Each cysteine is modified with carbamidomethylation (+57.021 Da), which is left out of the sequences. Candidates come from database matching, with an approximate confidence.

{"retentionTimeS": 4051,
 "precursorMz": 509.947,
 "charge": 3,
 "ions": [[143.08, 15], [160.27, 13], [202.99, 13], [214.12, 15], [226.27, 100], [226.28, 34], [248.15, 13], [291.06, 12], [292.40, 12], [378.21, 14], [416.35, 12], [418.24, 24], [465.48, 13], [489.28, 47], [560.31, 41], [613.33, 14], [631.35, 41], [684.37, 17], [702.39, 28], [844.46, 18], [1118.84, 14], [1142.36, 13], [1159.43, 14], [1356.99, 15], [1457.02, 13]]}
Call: VAQTAAAAAAAAAAATAR [probable, 90%]
Modified residues: none | Calculated mass: 1526.8165 Da | Matched intensity: 46% | Cleavages seen: 7 of 17 | Taxon: Chlamydomonas reinhardtii | Order not shown by the fragments: V1-A7, A15-R18
Peaks accounted for: y5 489.28; y6 560.31; y7 631.35; y8 702.39; y4 418.24; y10 844.46; b8 684.37; internal-AAA 214.12; internal-AA 143.08; b7 613.33

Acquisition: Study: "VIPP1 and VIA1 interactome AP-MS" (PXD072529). Species listed for the study: Synechocystis sp. PCC 6803 and Chlamydomonas reinhardtii. Digitonin lysis, anti-VIPP1 (Protein A Dynabeads) or anti-FLAG M2 immunoprecipitation, SDS-PAGE, in-gel reduction, alkylation and trypsin digestion; nano-LC C18 with Orbitrap Exploris 480 FAIMS DDA or Orbitrap Astral DIA. Recorded for this sample: extract: co-immunoprecipitation eluate, in-gel trypsin digest. The peptides come from proteins digested with trypsin. Method used for fragmentation: HCD.